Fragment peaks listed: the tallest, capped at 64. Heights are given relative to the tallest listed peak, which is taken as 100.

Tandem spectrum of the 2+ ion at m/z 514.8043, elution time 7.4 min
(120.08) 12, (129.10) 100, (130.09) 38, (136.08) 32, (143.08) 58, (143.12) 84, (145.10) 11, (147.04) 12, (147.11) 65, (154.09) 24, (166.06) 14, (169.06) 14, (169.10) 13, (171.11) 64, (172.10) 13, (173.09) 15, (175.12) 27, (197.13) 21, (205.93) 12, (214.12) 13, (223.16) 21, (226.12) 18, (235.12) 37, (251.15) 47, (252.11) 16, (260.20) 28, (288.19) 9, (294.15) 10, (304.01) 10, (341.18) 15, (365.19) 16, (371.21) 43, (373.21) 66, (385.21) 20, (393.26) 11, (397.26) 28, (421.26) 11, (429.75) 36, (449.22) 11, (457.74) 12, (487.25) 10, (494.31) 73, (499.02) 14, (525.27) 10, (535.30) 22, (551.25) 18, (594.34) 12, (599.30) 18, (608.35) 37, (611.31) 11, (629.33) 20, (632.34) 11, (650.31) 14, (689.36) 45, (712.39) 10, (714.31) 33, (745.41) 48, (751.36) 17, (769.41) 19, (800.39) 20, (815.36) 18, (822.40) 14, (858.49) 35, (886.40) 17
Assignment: AVLHNPHLK
Conf.: 99%
Formula: C47H77N15O11; Bonds covered: 7 of 8; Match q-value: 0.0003; Protein match: NACHT, LRR and PYD domains-containing protein 9 (NLRP9, Q7RTR0); Protein positions: 680-688; Observed mass: 1027.594 Da; Residues the ladder does not order: A1-V2
What each peak is: y(1)-H2O = 129.10, a(2) = 143.12, y(4) = 494.31, y(6)^2 = 373.21, y(1) = 147.11, b(2) = 171.11, y(6) = 745.41, int. LH = 251.15, y(1)-NH3 = 130.09, y(5) = 608.35, int. PH = 235.12, y(7)^2 = 429.75, y(7) = 858.49, y(2) = 260.20, y(3) = 397.26, b(5) = 535.30, int. LH-CO = 223.16, b(7)^2 = 385.21, b(7) = 769.41, int. HN = 252.11, int. LHN = 365.19, b(4) = 421.26, a(4) = 393.26

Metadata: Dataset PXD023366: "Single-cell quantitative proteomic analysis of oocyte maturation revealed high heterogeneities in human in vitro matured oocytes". The material is from Homo sapiens. Protease: trypsin. The spectra come from Q Exactive HF, and fragmentation was by HCD.